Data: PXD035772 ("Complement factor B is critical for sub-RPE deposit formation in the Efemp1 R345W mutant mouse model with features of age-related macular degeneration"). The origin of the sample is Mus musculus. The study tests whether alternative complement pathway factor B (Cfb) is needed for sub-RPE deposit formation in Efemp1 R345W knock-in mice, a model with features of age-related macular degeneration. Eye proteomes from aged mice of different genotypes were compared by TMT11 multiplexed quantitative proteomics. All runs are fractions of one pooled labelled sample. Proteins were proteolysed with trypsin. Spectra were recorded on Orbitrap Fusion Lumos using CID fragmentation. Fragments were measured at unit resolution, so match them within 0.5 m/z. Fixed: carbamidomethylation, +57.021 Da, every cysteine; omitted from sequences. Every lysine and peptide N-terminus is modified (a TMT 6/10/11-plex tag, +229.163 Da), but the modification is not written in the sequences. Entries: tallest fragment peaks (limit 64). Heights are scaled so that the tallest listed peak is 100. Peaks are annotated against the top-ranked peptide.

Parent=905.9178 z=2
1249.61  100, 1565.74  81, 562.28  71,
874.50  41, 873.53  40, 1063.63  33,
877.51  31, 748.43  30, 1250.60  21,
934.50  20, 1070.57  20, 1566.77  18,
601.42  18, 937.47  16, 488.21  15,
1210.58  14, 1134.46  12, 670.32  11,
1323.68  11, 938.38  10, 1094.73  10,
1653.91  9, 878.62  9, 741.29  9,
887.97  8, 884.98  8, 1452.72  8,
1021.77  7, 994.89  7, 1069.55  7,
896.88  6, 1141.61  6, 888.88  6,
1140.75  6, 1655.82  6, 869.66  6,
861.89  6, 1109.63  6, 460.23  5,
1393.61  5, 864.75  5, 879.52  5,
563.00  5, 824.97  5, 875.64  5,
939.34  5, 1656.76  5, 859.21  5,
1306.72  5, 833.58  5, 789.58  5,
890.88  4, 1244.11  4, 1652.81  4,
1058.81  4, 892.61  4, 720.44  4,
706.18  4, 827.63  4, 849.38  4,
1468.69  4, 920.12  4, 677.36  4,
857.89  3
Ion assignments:
ion	m/z
a2+	460.23
b2+ or y5-NH3+	488.21
y6+	562.28
b3+	601.42
y7+	677.36
a4+	720.44
y8+ or b4+	748.43
b5+ or y9+	877.51
b6+ or y10+	934.50
b7+ or y11+	1063.63
y12+	1210.58
b9+	1249.61
b9+ iso1	1250.60
y13+	1323.68
b11+	1393.61
y14+	1452.72
b13+	1565.74
b13+ iso1	1566.77
Shortlist:
1) EELFEGEADGSGDAR [99%]
Monoisotopic mass: 1809.8220 Da
Error: -0.5 ppm
Intensity explained: 57%
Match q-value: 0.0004
Protein's organism: Mus musculus
Measured neutral mass: 1809.821 Da
Order not shown by the fragments: F4-A8, G10-S11, G12-D13, A14-R15